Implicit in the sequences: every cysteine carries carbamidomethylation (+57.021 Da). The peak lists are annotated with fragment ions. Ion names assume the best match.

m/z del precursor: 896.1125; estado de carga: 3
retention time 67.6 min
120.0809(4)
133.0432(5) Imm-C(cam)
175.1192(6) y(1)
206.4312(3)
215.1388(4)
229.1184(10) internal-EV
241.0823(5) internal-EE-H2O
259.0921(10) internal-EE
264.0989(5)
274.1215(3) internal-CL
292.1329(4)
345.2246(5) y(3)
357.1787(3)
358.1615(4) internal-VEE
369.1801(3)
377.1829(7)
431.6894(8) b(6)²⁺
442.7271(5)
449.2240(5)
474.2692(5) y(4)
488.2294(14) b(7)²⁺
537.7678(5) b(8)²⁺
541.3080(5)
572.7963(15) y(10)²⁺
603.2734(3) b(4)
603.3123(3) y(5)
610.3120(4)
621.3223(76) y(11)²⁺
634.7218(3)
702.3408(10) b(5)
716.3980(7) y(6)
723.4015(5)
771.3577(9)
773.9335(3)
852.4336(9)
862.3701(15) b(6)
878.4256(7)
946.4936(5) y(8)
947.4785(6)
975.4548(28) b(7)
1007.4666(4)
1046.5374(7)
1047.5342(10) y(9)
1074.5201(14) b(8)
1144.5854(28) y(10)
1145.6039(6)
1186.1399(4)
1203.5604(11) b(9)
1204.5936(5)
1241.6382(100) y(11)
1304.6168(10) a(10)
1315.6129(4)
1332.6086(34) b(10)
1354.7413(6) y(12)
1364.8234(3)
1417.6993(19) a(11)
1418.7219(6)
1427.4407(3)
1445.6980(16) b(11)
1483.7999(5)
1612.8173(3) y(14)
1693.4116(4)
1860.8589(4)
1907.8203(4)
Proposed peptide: RWMEVCLVEELPPTTELEEGLR
Estimated probability: 0.99
Formula: C117H188N30O38S2; Monoisotopic mass: 2685.3142 Da; Precursor mass error: +0.5 ppm; Species: Homo sapiens; Residues whose order the peaks leave open: R1-E4, T15-E16, G20-L21

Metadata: This one is from Homo sapiens. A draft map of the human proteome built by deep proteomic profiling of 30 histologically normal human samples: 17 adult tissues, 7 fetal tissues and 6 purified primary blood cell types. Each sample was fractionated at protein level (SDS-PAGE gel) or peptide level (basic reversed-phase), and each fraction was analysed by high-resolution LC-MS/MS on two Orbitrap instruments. Experimental condition: clinical group: histologically normal; time: adult; material: monocytes; extract: basic reversed-phase peptide fractionation; method: basic reversed-phase fractionation, LTQ Orbitrap Elite; fraction: 12. Protease used: trypsin. Method used for fragmentation: HCD.